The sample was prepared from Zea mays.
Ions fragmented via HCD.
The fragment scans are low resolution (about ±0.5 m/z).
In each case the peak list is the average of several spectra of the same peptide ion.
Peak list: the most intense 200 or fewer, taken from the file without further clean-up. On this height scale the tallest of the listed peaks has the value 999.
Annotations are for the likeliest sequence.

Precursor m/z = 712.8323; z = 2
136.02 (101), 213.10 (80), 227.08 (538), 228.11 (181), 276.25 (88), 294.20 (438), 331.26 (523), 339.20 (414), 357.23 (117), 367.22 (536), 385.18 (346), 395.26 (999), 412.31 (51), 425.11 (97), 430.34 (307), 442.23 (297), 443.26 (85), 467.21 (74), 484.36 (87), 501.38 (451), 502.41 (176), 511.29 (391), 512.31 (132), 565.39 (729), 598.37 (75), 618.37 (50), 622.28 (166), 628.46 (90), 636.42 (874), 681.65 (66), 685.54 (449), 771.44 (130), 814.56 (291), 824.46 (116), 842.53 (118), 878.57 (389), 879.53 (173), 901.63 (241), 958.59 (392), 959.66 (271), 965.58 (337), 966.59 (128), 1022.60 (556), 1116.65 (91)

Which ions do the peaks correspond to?
  294.20 y2
  395.26 y3
  565.39 y5
  636.42 y6
  878.57 y8
  965.58 y9
  1022.60 y10
  276.25 y2-H2O
  618.37 y6-H2O
  227.08 b2-H2O
  385.18 b4-H2O
  442.23 b5-H2O
  771.44 b8-H2O
  842.53 b9-H2O
  443.26 b5-H2O 13C
  879.53 y8 13C
  966.59 y9 13C

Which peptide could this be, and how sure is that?
* EDGTGSELAAVTM[+15.9949]K - firm, 99%